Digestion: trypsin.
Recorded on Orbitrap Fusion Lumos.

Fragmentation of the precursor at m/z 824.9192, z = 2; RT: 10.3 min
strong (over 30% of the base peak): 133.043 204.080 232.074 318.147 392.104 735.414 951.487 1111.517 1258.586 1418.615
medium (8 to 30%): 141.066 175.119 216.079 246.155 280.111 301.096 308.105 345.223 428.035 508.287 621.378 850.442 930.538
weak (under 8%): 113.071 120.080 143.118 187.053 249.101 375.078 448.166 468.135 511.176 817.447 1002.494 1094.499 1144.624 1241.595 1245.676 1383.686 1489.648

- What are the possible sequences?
  1) AC(cam)TATDVLQSSAVVAR (prob. 99%)

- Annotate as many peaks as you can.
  {"Imm-C(cam)": 133.043, "y1": 175.119, "a2": 204.080, "b2": 232.074, "y2": 246.155, "y3": 345.223, "y8": 817.447, "y9": 930.538, "y11": 1144.624, "y12": 1245.676}

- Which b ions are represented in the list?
  b2.

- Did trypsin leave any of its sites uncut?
  None were missed.

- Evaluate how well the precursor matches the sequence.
  With a calculated m/z of 824.9198, the error comes to -0.7 ppm.

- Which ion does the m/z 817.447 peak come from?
  The peak at m/z 817.447 comes from y8, that is, the last 8 residues (QSSAVVAR), charge 1+.